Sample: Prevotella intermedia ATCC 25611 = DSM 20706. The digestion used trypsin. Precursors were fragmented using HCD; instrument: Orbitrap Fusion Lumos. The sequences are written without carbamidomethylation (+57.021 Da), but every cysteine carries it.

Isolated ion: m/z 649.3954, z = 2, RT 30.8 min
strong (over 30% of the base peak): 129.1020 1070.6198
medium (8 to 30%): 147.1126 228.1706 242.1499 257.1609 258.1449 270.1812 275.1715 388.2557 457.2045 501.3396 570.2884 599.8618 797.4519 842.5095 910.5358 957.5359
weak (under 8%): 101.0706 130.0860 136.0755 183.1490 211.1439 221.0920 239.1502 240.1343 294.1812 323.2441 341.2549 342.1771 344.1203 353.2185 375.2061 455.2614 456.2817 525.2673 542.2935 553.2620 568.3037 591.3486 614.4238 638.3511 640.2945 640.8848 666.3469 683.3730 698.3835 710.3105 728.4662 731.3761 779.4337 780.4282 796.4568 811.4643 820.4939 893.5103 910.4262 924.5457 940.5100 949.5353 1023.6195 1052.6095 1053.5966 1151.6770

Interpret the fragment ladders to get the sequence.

The neutral mass calculated from the precursor m/z 649.3954 and charge 2+ is 1296.776 Da.

y ions: C-terminus first, starting mass water plus a proton (19.018):
y1 147.1126: +128.0948 = K
y2 275.1715: +128.0589 = Q
y3 388.2557: +113.0842 = L/I
y4 501.3396: +113.0839 = L/I
y5 614.4238: +113.0842 = L/I
y6 728.4662: +114.0424 = N
y7 842.5095: +114.0433 = N
y8 957.5359: +115.0264 = D
y9 1070.6198: +113.0839 = L/I
Going from the last y ion to the whole peptide (MH+): 227.16 = a gap that may be K + V (this step gives no order)

b ladder as read from the N-terminus, with a proton (1.007) as the base:
b2 228.1706: +227.1633 = a gap that may be K + V (this step gives no order)
b3 341.2549: +113.0843 = L/I
b4 456.2817: +115.0268 = D
b 797.4519: +341.1702 = an unread stretch
b 910.5358: +113.0839 = L/I
b 1023.6195: +113.0837 = L/I
b 1151.6770: +128.0575 = Q
Spacing between the final b ion and MH+ minus water: 128.10 = K

These singly charged ions give only part of the sequence: {227.1633}LDNNLLLQK. Each L may be isoleucine.

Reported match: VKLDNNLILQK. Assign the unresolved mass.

The gap of 227.1633 is VK, calculated 227.163.
Whole peptide: calculated 1296.777 Da, measured 1296.776.

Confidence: near certain, 99%
Identified fragments: 129.1020 = y1-H2O | 1070.6198 = y9 | 599.8618 = y10^2 | 388.2557 = y3 | 957.5359 = y8 | 228.1706 = b2 | 147.1126 = y1 | 258.1449 = y2-NH3 | 910.5358 = b8 | 275.1715 = y2 | 842.5095 = y7 | 501.3396 = y4 | 797.4519 = b7 | 257.1609 = y2-H2O | 457.2045 = int(LDNN) | 242.1499 = int(LQ) | 1023.6195 = b9 | 341.2549 = b3 | 130.0860 = y1-NH3 | 1053.5966 = y9-NH3 | 591.3486 = y10-NH3^2 | 780.4282 = b7-NH3 | 614.4238 = y5 | 456.2817 = b4 | 323.2441 = b3-H2O | 728.4662 = y6 | 101.0706 = imm. Q | 893.5103 = b8-NH3 | 1151.6770 = b10 | 940.5100 = y8-NH3 | 779.4337 = b7-H2O | 640.8848 = p-NH3^2 | 342.1771 = int(NNL) | 455.2614 = int(NNLI) | 211.1439 = b2-NH3 | 344.1203 = int(DNN) | 1052.6095 = y9-H2O